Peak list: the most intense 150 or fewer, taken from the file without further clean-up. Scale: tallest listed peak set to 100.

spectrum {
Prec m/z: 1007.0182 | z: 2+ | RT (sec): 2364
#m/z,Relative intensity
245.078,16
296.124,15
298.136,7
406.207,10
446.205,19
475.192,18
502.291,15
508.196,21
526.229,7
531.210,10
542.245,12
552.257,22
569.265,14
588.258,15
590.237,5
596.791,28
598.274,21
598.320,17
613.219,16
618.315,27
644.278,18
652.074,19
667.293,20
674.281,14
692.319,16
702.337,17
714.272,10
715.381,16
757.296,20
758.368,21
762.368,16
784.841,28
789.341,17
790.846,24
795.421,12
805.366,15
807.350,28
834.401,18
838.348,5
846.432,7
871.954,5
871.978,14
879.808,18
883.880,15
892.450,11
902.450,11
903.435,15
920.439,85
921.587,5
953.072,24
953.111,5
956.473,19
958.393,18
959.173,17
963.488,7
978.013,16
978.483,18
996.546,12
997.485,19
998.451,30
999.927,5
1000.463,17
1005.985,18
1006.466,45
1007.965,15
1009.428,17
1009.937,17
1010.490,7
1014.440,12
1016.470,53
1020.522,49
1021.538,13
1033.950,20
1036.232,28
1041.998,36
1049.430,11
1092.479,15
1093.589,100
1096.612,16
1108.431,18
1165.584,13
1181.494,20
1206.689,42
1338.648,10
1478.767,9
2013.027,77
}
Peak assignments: y5 at 618.315, y9 at 996.546, y10 +P at 1093.589, y11 +L at 1206.689, b7 at 644.278, b8 +Y at 807.350, b9 +L at 920.439, b3-18 at 298.136, b6-18 at 569.265, b8-18 at 789.341, parent at 2013.027
Ranked matches:
  IDSAEAGYLPPPALESVQR, 0.90
Modifications: none
Molecular formula: C89H141N23O30
Precursor mass error: +0.2 ppm
Intensity explained: 25%
Bond coverage: 5 of 18
Order not shown by the fragments: I1-G7, P11-L14, E15-R19

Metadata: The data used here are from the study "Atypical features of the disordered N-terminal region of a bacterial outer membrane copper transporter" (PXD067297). Biological source: Caulobacter vibrioides NA1000. Recorded for this sample: strain: NA1000; medium: PYE. The proteins were cleaved with trypsin. Acquisition instrument: timsTOF Pro.